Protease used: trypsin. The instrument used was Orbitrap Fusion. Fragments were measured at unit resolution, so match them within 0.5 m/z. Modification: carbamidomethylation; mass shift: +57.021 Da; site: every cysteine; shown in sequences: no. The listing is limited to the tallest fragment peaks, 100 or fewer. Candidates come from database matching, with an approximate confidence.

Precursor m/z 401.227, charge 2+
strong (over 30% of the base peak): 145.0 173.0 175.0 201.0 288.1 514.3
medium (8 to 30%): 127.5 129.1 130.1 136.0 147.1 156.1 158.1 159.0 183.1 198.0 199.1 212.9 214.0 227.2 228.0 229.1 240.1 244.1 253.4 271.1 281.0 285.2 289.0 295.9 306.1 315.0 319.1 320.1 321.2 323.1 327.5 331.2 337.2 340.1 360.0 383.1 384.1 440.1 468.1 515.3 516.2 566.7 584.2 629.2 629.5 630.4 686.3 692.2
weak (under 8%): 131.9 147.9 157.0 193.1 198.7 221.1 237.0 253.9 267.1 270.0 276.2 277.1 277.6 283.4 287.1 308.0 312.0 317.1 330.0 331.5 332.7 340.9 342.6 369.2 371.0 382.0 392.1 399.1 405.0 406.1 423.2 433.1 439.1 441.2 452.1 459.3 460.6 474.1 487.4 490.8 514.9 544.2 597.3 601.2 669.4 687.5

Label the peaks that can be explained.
{"175.0": "y1", "514.3": "y4", "629.2": "y5", "686.3": "y6", "173.0": "b2", "158.1": "y1-NH3", "145.0": "a2", "288.1": "y2 or b3", "383.1": "b4-H2O or y3-H2O", "687.5": "y6 isotope"}

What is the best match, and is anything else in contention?
DGDIILR (0.99)

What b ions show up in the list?
b2.

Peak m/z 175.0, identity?
For m/z 175.0, the assignment is y1: the last residue (R), charge 1+.

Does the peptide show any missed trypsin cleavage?
None.